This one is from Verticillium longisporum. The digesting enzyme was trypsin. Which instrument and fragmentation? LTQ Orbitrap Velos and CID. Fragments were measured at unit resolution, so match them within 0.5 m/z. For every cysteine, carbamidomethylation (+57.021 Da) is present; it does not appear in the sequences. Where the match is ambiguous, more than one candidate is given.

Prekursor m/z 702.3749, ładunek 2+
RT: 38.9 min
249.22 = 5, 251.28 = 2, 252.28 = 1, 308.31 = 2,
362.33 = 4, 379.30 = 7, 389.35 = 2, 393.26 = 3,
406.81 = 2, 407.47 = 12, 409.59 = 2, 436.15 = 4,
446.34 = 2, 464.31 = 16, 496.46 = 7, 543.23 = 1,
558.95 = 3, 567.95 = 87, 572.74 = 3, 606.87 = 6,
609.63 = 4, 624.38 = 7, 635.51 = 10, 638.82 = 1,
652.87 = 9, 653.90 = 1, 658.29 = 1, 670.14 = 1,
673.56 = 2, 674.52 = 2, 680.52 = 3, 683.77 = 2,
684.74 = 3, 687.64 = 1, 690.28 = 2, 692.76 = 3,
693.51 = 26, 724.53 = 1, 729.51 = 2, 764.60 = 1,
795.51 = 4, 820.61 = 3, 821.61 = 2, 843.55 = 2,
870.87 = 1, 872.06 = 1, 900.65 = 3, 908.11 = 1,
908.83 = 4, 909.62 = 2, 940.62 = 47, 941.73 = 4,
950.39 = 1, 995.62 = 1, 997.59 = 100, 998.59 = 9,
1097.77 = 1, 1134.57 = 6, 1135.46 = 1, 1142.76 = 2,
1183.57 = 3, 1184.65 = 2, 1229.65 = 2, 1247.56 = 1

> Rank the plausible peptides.
VGLHGPYALSFSR (99%)

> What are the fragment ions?
379.30: a(4)
407.47: b(4)
446.34: b(5)-H2O
464.31: b(5)
496.46: y(4)
567.95: y(10)(2+)
609.63: y(5)
624.38: y(11)(2+)
652.87: y(12)(2+)
680.52: y(6)
693.51: precursor-H2O(2+)
795.51: b(8)
843.55: y(7)
908.83: b(9)
940.62: y(8)
941.73: y(8)+i
997.59: y(9)
998.59: y(9)+i
1134.57: y(10)
1135.46: y(10)+i

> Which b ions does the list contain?
b4, b5, b8 and b9.

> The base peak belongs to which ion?
At m/z 997.59: y(9), corresponding to the last 9 residues (GPYALSFSR), charge 1+.

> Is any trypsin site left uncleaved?
Zero missed sites.